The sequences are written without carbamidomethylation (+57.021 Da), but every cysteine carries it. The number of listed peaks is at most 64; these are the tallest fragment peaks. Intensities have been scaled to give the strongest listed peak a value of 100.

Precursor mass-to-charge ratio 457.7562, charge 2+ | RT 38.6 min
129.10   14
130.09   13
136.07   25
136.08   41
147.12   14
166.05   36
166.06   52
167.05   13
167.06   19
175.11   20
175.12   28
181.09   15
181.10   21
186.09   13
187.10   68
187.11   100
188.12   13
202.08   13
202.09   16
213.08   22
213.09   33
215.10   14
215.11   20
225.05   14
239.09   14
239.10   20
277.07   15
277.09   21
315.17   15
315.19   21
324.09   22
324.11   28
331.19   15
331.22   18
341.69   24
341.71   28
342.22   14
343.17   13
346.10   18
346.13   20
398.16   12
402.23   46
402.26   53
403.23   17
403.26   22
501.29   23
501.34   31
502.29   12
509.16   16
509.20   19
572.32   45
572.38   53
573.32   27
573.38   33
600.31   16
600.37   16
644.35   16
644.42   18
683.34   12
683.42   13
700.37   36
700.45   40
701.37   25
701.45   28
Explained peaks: 175.12 (y1) | 187.11 (a2) | 215.11 (b2) | 315.19 (a3) | 331.22 (y3) | 343.17 (b3) | 402.26 (y4) | 403.23 (y4+i) | 501.34 (y5) | 502.29 (y5+i) | 572.38 (y6) | 683.42 (y7-NH3) | 700.45 (y7)
Interpretation: DVQAVAGVR (98%)
Modified residues: none
Calculated mass: 913.4981 Da
Precursor mass error: -0.3 ppm
Matched intensity: 27%
Cleavages seen: 6 of 8
Neutral mass: 913.498 Da
Stretches of unproven order: D1-V2, G7-V8

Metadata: Proteolysis: trypsin. Data were collected on Orbitrap Fusion Lumos. The fragment scans are low resolution (about ±0.5 m/z).